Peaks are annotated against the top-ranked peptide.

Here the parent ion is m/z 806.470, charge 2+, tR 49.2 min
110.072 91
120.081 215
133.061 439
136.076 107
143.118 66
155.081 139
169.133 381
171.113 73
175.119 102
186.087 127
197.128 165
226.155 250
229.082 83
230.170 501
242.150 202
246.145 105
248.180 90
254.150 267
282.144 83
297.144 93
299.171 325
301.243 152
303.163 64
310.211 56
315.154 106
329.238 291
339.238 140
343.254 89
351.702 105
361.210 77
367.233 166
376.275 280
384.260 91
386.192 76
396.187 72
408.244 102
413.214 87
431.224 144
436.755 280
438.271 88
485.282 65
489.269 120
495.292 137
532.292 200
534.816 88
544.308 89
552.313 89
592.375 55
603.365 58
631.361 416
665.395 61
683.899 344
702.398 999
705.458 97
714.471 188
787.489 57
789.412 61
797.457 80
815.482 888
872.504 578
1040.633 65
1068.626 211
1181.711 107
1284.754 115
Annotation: 133.061 is y1; 246.145 is y2; 303.163 is y3; 431.224 is y4; 544.308 is y5; 797.457 is y8; 532.292 is b4; 631.361 is b5; 702.398 is b6; 815.482 is b7; 872.504 is b8; 1068.626 is b10; 1181.711 is b11; 413.214 is y4-H2O; 603.365 is a5; 787.489 is a7; 1040.633 is a10; 242.150 is internal AVA; 254.150 is internal GPV; 299.171 is internal LQG; 310.211 is internal PVL; 367.233 is internal IGPV; 438.271 is internal PVLQ; 495.292 is internal PVLQG; 230.170 is cleaved tag
Likeliest peptide: [TMT6plex]-SSGAVAIGPVLQGLN (almost certain)
Modifications: a TMT 6/10/11-plex tag on the N-terminus; Chemical formula: C68[13C]4H123N18[15N]O22; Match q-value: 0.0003; Cleavage: one end was not made by the enzyme

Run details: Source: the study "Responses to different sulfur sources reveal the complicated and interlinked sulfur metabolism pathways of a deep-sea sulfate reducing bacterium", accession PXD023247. The biological source of the sample is Oceanidesulfovibrio marinus. Protease for the digest: trypsin. Acquisition details: instrument Q Exactive Plus, fragmentation HCD.